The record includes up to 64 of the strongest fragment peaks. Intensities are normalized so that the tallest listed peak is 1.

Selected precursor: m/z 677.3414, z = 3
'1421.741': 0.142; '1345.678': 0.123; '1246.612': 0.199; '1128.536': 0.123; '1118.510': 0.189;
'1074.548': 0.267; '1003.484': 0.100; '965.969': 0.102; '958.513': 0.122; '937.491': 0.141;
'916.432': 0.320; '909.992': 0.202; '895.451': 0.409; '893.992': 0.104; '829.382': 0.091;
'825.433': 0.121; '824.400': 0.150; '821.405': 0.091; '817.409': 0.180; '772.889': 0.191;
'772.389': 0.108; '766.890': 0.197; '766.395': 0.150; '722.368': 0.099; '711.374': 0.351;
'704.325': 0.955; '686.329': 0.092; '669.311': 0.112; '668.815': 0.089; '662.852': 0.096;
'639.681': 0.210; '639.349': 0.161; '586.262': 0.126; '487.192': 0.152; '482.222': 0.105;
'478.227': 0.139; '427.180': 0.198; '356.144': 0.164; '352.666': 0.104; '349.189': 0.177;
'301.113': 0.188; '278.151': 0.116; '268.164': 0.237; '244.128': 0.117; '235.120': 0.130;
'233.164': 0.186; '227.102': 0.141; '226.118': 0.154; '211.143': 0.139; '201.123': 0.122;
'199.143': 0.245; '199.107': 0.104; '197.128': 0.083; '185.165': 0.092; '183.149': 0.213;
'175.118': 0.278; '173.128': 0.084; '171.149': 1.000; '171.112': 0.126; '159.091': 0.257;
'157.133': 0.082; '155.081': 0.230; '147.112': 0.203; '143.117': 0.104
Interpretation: VVGDQWVKDWLPEEAMK
Conf.: firm
Mass error: +2.2 ppm
Intensity explained: 51%
Bonds covered: 12 of 16
From protein: D-xylose-binding periplasmic protein (Moth_2022, Q2RGX1)
Residues: 206-222
Organism: Moorella thermoacetica
Measured neutral mass: 2029.002 Da
Order not fixed by the main ion series: G3-W6, P12-E13
Fragment matches:
y1: 147.112
y2: 278.151
y3: 349.189
y4: 478.227
y6: 704.325
y6(2+): 352.666
y7: 817.409
y8: 1003.484
y9: 1118.510
y10: 1246.612
y11: 1345.678
y15(2+): 916.432
y16(2+): 965.969
b2: 199.143
y13-H2O(2+): 821.405
b5-NH3: 482.222
a2: 171.149
internal LP-CO: 183.149
internal PE-CO: 199.107
internal LP: 211.143
internal PE: 227.102
internal KD: 244.128
internal GDQ: 301.113
internal PEE: 356.144
internal PEEA: 427.180
internal GDQW: 487.192
immonium W: 159.091

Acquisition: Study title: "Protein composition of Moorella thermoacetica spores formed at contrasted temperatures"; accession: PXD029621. Sampled organism(s): Moorella thermoacetica ATCC 39073. The digest was prepared with trypsin. Mass spectrometer: Exactive Plus. Fragmentation method: HCD.